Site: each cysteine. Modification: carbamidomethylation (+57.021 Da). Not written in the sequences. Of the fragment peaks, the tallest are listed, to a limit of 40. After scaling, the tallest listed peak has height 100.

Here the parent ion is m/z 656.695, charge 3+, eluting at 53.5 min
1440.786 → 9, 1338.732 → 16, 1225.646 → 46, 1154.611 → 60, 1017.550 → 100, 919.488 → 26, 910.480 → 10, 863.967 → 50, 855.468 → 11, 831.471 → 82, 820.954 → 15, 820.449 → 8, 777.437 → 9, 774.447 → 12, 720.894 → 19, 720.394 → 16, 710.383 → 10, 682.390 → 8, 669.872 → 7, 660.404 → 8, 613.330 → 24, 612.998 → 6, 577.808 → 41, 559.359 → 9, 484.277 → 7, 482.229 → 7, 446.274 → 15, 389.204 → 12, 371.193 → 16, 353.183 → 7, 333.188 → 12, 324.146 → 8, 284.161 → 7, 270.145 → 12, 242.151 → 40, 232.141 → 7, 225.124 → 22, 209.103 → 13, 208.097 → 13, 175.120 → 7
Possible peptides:
1) IQSSLTLAHWGNTLLTGR: 99%
PTMs: none | Calculated mass: 1967.0589 Da | Explained intensity: 84% | Backbone bonds with an ion: 15 of 17 | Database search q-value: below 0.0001 | Taxon: Gibberella zeae | Observed mass: 1967.063 Da
Fragment assignments:
175.120	y(1)
209.103	int(AH)
225.124	b(2)-NH3
232.141	y(2)
242.151	b(2)
324.146	int(HW)
333.188	y(3)
389.204	int(SSLT)
446.274	y(4)
559.359	y(5)
577.808	y(10)++
613.330	y(11)++
660.404	y(6)
669.872	y(12)++
720.394	y(13)++
720.894	y(13)++ 13C
774.447	y(7)
820.449	y(15)++
820.954	y(15)++ 13C
831.471	y(8)
863.967	y(16)++
919.488	y(17)-NH3++
1017.550	y(9)
1154.611	y(10)
1225.646	y(11)
1338.732	y(12)

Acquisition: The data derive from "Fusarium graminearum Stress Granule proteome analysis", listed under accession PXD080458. The sample was prepared from Fusarium graminearum. The study characterises heat shock-induced stress granule-like structures in the wheat pathogen Fusarium graminearum, using purification followed by RNA-seq and proteomics. Proteins in the stress granule-enriched fraction were compared with whole-cell lysate under heat shock to find putative stress granule components, such as the mRNA export factor FgYra1. The sample: extract: stress granule-enriched fraction. The sample was digested using trypsin. Mass spectrometer: Q Exactive.